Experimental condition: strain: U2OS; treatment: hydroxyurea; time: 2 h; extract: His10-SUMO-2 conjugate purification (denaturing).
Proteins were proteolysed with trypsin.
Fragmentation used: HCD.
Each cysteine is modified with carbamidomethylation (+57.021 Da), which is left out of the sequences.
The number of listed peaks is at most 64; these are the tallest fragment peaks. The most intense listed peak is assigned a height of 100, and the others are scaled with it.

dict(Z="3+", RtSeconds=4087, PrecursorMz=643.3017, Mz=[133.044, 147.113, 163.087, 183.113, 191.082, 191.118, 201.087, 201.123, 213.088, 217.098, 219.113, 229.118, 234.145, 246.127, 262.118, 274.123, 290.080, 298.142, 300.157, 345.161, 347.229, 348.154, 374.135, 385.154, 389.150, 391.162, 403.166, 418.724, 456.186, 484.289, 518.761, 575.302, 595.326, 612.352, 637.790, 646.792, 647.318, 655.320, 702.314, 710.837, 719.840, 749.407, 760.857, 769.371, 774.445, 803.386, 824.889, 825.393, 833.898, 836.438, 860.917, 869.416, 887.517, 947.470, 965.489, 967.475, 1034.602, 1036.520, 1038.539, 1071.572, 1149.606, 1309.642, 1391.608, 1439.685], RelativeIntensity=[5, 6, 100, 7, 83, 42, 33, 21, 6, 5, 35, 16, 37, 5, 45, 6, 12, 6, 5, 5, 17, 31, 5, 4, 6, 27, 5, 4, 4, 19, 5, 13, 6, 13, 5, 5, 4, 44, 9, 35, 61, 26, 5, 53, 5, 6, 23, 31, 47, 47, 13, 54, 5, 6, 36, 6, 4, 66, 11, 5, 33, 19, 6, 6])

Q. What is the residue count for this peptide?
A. The peptide is 16 residues long.

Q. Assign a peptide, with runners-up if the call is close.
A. (carb)-FAEVECLAESHQHLSK
Confidence: confident

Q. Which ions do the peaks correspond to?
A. 133.044 imm(C(cam)) | 147.113 y1 | 163.087 a1 | 183.113 LS-18 internal | 191.082 b1 | 201.087 AE internal | 201.123 LS internal | 229.118 EV internal | 234.145 y2 | 246.127 CL-28 internal | 262.118 b2 | 274.123 CL internal | 290.080 EC internal | 300.157 AEV internal | 345.161 CLA internal | 347.229 y3 | 385.154 ECL-18 internal | 389.150 VEC internal | 391.162 b3 | 403.166 ECL internal | 418.724 y7^2+ | 484.289 y4 | 518.761 y9^2+ | 575.302 y10^2+ | 595.326 y5-17 | 612.352 y5 | 655.320 y11^2+ | 710.837 y12-18^2+ | 719.840 y12^2+ | 749.407 y6 | 760.857 y13-17^2+ | 769.371 y13^2+ | 824.889 y14-18^2+ | 825.393 y14-17^2+ | 833.898 y14^2+ | 836.438 y7 | 869.416 y15^2+ | 947.470 y8-18 | 965.489 y8 | 1036.520 y9 | 1149.606 y10 | 1309.642 y11

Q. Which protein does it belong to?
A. Chromodomain-helicase-DNA-binding protein 4 (CHD4, Q14839), residues 1822 to 1837.

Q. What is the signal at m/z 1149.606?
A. The peak at m/z 1149.606 belongs to y10, i.e. the last 10 residues (LAESHQHLSK), charge 1+.

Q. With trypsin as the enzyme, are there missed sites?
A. None were missed.